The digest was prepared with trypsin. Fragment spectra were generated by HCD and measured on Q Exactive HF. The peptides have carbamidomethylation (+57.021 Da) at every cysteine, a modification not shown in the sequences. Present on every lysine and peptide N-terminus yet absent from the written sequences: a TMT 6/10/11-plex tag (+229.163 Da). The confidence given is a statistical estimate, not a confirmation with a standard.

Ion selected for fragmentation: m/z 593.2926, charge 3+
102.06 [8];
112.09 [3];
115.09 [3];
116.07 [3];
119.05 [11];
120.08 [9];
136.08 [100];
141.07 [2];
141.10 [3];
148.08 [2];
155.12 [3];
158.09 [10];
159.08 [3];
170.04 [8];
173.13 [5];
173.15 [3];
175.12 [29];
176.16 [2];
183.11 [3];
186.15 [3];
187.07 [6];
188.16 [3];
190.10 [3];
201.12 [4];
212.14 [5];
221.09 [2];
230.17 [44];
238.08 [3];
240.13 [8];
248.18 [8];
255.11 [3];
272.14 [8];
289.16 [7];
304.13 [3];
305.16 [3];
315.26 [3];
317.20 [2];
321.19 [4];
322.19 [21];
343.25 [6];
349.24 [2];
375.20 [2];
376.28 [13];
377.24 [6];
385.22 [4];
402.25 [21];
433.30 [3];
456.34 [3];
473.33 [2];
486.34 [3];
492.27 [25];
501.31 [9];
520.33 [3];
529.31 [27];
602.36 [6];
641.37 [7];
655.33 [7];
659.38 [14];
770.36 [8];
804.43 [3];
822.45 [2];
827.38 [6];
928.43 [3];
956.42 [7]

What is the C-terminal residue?
It is arginine (R).

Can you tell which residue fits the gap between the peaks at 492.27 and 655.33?
A residue mass of 163.06, that of tyrosine (Y), matches the observed gap of 163.06.

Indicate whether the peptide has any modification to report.
No, there is none to report.

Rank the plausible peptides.
FDYDGEYGTVLNR (confidence 0.99)

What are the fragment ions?
102.06 = immonium E | 112.09 = immonium R-NH3 | 120.08 = immonium F | 136.08 = immonium Y | 141.07 = int GT-H2O | 158.09 = y1-NH3+ | 159.08 = int GT | 173.13 = int TV-CO | 175.12 = y1+ | 183.11 = int TV-H2O | 187.07 = int GE | 201.12 = int TV | 221.09 = int YG | 230.17 = intact tag | 272.14 = y2-NH3+ | 289.16 = y2+ | 321.19 = y6-H2O++ | 349.24 = a1+ | 377.24 = b1+ | 385.22 = y3-NH3+ | 402.25 = y3+ | 492.27 = b2+ | 501.31 = y4+ | 602.36 = y5+ | 641.37 = y6-H2O+ | 655.33 = b3+ | 659.38 = y6+ | 770.36 = b4+ | 804.43 = y7-H2O+ | 822.45 = y7+ | 827.38 = b5+ | 928.43 = a6+ | 956.42 = b6+